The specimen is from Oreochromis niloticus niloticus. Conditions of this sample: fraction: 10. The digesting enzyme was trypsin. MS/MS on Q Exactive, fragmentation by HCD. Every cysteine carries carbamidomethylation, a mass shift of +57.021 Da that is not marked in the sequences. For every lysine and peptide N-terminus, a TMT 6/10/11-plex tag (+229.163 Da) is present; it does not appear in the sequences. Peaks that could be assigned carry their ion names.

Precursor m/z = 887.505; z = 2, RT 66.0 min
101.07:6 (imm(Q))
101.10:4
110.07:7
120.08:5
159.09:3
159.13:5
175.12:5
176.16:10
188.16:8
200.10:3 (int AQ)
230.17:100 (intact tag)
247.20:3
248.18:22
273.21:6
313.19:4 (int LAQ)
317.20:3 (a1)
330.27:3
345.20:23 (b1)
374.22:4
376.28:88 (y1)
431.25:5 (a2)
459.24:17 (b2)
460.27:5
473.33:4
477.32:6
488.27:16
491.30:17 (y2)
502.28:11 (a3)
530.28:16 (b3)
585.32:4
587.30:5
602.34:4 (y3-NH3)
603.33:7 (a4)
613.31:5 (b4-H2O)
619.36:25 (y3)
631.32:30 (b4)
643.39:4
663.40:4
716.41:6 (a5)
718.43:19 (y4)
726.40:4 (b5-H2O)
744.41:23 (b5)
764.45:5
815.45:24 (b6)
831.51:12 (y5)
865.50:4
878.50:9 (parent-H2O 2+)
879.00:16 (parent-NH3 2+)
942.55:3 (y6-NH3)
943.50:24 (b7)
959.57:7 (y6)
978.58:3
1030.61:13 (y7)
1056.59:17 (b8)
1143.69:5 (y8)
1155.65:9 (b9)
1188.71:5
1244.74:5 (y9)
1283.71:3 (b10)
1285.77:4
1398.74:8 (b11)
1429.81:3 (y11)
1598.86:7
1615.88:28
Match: DNATLAQLVQDK - almost certain
Bond coverage: 11 of 11 | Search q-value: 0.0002 | Source protein: Syntaxin-binding protein 1 (STXBP1, A0A669DEZ3) | Protein's organism: Oreochromis niloticus | Measured neutral mass: 1772.995 Da | Order not shown by the fragments: none